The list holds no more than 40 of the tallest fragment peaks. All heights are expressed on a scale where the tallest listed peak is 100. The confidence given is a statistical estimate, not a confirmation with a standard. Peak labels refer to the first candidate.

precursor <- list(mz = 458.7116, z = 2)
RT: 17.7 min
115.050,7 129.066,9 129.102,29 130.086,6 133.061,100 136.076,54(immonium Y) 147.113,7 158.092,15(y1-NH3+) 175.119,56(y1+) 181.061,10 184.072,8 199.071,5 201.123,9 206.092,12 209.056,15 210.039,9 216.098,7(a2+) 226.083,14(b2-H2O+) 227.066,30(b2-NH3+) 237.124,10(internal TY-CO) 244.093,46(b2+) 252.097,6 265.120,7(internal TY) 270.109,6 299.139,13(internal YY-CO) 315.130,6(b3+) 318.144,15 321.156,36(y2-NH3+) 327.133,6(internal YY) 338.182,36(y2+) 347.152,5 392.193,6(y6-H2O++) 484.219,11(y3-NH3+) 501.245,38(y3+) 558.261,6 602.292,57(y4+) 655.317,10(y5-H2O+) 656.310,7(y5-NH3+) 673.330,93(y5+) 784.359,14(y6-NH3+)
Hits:
  DQATYYR - 99%
PTMs: none | Formula: C40H57N11O14 | Calculated mass: 915.4086 Da | Error: +0.0 ppm | Bond coverage: 5 of 6 | Observed mass: 915.409 Da

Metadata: The sample: run type: standard. The experiment used HCD for fragmentation. Origin: chemical peptide synthesis.